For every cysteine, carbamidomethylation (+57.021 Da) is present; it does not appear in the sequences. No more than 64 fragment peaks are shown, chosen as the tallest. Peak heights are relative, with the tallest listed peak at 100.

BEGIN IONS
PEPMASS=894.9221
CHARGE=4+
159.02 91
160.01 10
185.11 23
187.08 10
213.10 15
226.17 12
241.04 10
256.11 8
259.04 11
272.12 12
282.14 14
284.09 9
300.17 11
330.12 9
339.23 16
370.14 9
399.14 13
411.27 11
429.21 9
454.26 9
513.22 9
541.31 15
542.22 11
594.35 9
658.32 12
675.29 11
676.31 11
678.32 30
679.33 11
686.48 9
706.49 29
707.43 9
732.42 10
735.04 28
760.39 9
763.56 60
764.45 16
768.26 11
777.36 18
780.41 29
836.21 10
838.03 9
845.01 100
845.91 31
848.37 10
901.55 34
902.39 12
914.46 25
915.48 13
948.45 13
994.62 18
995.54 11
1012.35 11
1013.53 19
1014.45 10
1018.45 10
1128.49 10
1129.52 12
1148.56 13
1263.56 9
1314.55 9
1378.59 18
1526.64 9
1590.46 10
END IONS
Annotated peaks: 226.17 [y2], 339.23 [y3], 454.26 [y4], 541.31 [y5], 678.32 [y6], 777.36 [y7], 914.46 [y8], 1013.53 [y9], 1128.49 [y10], 1314.55 [y11], 735.04 [y13++], 763.56 [y14++], 845.01 [y15++], 901.55 [y16++], 994.62 [y17++], 213.10 [b2], 300.17 [b3], 429.21 [b4], 686.48 [b7], 760.39 [y7-NH3], 282.14 [b3-H2O], 411.27 [b4-H2O], 185.11 [a2], 272.12 [a3], 658.32 [a7 or y11++], 706.49 [y12++ or y18+++], 159.02 [immonium W], 679.33 [y6 isotope], 915.48 [y8 isotope], 1014.45 [y9 isotope]
Peptide matches: {"LVSELSGGTGGDEEEEWLYGGPWDVHVHSDLAK[Label:13C(6)15N(2)]": "99%"}
Modified residues: a heavy SILAC label on K33
Precursor mass error: +0.6 ppm
Cleavages seen: 19 of 32
Taxon: Homo sapiens
Residues the ladder does not order: L1-V2, L5-G7, G8-E16, G21-P22, A32-K33

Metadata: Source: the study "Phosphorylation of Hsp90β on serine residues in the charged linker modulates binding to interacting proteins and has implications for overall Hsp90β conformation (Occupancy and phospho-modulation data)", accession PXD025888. This sample is of Homo sapiens origin. Run on Orbitrap Fusion. MS2 resolution: low (0.5 m/z tolerance).